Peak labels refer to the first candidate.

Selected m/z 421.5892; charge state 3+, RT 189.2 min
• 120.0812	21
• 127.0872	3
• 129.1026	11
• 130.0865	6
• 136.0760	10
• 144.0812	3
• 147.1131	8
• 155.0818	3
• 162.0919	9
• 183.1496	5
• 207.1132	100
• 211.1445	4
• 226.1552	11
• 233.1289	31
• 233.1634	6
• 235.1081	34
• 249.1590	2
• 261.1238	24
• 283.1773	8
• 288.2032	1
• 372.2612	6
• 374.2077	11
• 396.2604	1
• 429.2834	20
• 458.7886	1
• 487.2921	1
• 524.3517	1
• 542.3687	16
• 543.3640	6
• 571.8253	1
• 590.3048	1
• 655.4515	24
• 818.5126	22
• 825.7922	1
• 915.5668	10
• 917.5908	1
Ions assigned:
ion	m/z
y1	147.1131
y3	372.2612
y4	429.2834
y5	542.3687
y6	655.4515
y7	818.5126
y8	915.5668
b2	235.1081
y1-H2O	129.1026
y1-NH3	130.0865
a2	207.1132
GP-CO internal	127.0872
GP internal	155.0818
LP-CO internal	183.1496
LP internal	211.1445
PK internal	226.1552
PY-CO internal	233.1289
PY internal	261.1238
GPK internal	283.1773
LPY internal	374.2077
LGPK internal	396.2604
LPYL internal	487.2921
Imm-F	120.0812
Imm-Y	136.0760
Best match: SFLPYLLGPKK (0.99)
Elemental formula: C63H99N13O14 | Calculated mass: 1261.7434 Da | Error: +1.8 ppm | Intensity explained: 92% | Protein match: Protein-associating with the carboxyl-terminal domain of ezrin (SCYL3, Q8IZE3) | Residues: 308-318 | Neutral mass: 1261.746 Da

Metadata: The origin of the sample is Homo sapiens. Sample details: strain: HEK293T; material: cells; method: Q Exactive, data-dependent MS/MS. Peptides were generated by digestion with trypsin. Dissociation method: HCD.